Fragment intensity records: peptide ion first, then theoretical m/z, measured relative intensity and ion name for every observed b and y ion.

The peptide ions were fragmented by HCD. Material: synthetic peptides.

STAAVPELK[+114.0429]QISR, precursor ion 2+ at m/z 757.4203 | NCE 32
175.119 1 y1
189.087 2 b2
260.124 14 b3
262.151 2 y2
331.161 29 b4
430.230 3 b5
503.294 2 y4
542.809 21 y8^2
592.343 2 y9^2
745.432 3 y5
858.516 6 y6
987.558 3 y7
1084.611 100 y8
1183.679 7 y9
1254.716 3 y10
1325.754 2 y11

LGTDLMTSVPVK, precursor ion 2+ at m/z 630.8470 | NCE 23
147.113 14 y1
171.113 15 b2
246.181 2 y2
272.160 13 b3
343.234 100 y3
387.187 31 b4
437.757 1 y8^2
442.302 17 y4
500.271 26 b5
529.334 21 y5
545.794 18 y10^2
574.305 4 y11^2
732.360 6 b7
761.423 87 y7
819.392 5 b8
874.507 30 y8
918.460 13 b9
989.534 23 y9
1090.581 14 y10
1114.581 4 b11
1147.603 23 y11

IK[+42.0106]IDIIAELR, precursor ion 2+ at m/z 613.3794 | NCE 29
175.119 5 y1
284.197 60 b2
288.203 7 y2
397.281 7 b3
488.283 6 y4
512.308 5 b4
556.837 7 y9^2
601.367 18 y5
714.451 8 y6
829.478 49 y7
942.562 100 y8

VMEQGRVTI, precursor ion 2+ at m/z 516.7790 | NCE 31
132.102 6 y1
231.116 19 b2
233.150 7 y2
351.174 2 b6^2
360.159 3 b3
467.245 3 y8^2
488.319 2 y4
545.341 25 y5
673.399 38 y6
701.340 5 b6
800.408 4 b7
802.442 100 y7
901.456 3 b8
933.482 29 y8

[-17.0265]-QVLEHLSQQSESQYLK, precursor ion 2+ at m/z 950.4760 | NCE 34
147.113 35 y1
260.197 33 y2
324.192 14 b3
423.260 29 y3
453.234 3 b4
459.738 1 b8^2
523.767 6 b9^2
551.319 8 y4
567.283 6 b10^2
590.293 100 b5
638.351 20 y5
703.377 35 b6
724.362 14 y12^2
767.393 5 y6
788.884 1 y13^2
790.409 19 b7
820.881 2 b14^2
845.426 1 y14^2
854.425 13 y7
918.468 14 b8
982.484 7 y8
1046.526 17 b9
1110.543 5 y9
1133.559 6 b10
1197.575 31 y10
1262.601 8 b11
1310.659 17 y11
1349.633 6 b12
1447.718 6 y12
1477.692 12 b13
1640.755 4 b14
1753.839 1 b15

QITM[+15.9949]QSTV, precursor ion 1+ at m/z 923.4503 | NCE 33
219.134 17 y2
242.150 74 b2
343.198 59 b3
434.225 49 y4
490.233 100 b4
581.260 16 y5
618.292 26 b5

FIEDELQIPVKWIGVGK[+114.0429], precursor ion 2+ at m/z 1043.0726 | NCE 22
261.156 15 y1
318.177 55 y2
417.246 6 y3
474.267 37 y4
587.351 8 y5
634.272 8 b5
747.356 10 b6
875.415 24 b7
884.488 6 b15^2
901.525 10 y7
912.998 9 y15^2
988.499 65 b8
1097.647 100 y9
1210.731 17 y10
1611.878 26 b13
1767.968 16 b15

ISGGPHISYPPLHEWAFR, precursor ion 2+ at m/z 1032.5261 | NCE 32
175.119 7 y1
315.166 3 b4
322.187 2 y2
393.224 3 y3
412.219 2 b5
549.278 46 b6
576.801 2 y9^2
579.304 12 y4
662.362 28 b7
708.346 5 y5
743.378 2 b14^2
749.394 15 b8
826.920 1 y13^2
845.405 8 y6
871.936 2 b16^2
875.447 5 y14^2
903.957 1 y15^2
912.457 17 b9
932.468 6 y16^2
958.489 2 y7
975.984 5 y17^2
1009.510 3 b10
1055.542 11 y8
1152.595 100 y9
1219.647 2 b12
1315.658 21 y10
1402.690 76 y11
1515.774 20 y12
1652.833 5 y13

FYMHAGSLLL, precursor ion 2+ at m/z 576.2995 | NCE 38
132.102 100 y1
245.186 46 y2
311.139 27 b2
354.152 2 b6^2
442.180 5 b3
579.238 57 b4
650.276 73 b5
707.297 45 b6
794.329 96 b7
841.460 2 y8
907.413 33 b8
1020.497 4 b9

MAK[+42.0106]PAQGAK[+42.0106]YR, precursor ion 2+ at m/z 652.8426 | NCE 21
175.119 2 y1
203.085 2 b2
338.182 2 y2
373.190 73 b3
466.751 10 y8^2
508.288 1 y3
541.280 2 b5
551.804 36 y9^2
587.322 3 y10^2
636.346 9 y5
669.339 3 b6
764.405 4 y6
835.442 2 y7
932.495 100 y8
1102.600 2 y9

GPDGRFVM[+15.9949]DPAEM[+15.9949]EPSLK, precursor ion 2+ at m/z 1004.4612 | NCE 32
147.113 9 y1
260.197 18 y2
347.229 9 y3
444.282 100 y4
483.231 3 b5
573.324 9 y5
644.785 4 b12^2
718.303 3 b13^2
720.360 7 y6
729.368 10 b7
782.824 3 b14^2
849.402 2 y7
869.911 20 y15^2
876.403 9 b8
927.424 86 y16^2
991.430 73 b9
1017.492 55 y9
1132.519 3 y10
1159.520 6 b11
1288.563 13 b12
1564.641 12 b14

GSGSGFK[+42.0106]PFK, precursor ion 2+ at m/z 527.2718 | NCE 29
145.061 54 b2
147.113 6 y1
202.082 6 b3
289.114 14 b4
346.136 2 b5
354.708 3 y5^2
426.734 12 y7^2
455.245 6 y8^2
493.204 2 b6
561.340 48 y4
708.408 35 y5
765.429 100 y6
852.461 42 y7
909.483 59 y8